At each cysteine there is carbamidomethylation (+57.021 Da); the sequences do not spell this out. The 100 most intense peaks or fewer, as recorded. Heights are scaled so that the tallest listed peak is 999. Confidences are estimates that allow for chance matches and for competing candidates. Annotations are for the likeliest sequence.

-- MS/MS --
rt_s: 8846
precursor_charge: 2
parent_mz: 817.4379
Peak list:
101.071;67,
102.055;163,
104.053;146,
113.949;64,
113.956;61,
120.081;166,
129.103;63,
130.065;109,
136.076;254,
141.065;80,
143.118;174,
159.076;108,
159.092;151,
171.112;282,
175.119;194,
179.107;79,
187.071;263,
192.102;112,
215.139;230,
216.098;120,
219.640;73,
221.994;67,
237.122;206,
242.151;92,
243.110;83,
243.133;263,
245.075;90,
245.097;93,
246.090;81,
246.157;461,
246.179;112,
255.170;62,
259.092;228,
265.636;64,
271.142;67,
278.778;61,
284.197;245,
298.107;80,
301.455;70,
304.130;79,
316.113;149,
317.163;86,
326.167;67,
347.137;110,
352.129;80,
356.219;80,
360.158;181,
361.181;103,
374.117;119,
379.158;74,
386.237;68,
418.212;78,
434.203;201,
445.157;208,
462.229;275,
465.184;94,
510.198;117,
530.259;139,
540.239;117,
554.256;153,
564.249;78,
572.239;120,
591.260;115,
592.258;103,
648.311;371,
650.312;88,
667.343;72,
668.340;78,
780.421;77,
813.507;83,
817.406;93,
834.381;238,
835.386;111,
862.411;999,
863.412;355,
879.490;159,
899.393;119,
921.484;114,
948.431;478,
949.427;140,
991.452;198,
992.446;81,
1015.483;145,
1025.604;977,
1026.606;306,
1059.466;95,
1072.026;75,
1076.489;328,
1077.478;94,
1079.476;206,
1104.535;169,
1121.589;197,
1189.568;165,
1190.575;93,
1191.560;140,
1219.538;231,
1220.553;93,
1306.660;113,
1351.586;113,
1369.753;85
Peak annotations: 246.179 (y2), 813.507 (y7), 1025.604 (y9), 1369.753 (y13), 379.158 (b4), 510.198 (b5), 129.103 (y1-H2O), 304.130 (b3-H2O), 591.260 (b6-H2O), 237.122 (a2), 101.071 (immonium Q), 104.053 (immonium M), 136.076 (immonium Y), 1026.606 (y9 M+1)
Best hit: YTGGMVPDVNQIIVK
P(correct): 65%
Close rivals: YTGGMVPDVNQLIVK (35%)
The sequence fits with Ile and with Leu.

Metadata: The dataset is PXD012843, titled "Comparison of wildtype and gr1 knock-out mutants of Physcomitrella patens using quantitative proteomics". The sample derives from Physcomitrium patens. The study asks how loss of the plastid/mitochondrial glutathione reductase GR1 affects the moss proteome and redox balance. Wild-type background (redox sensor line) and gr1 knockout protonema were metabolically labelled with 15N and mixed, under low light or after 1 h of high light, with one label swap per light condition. The enzyme used for digestion was trypsin. Recorded with HCD fragmentation (instrument: Q Exactive).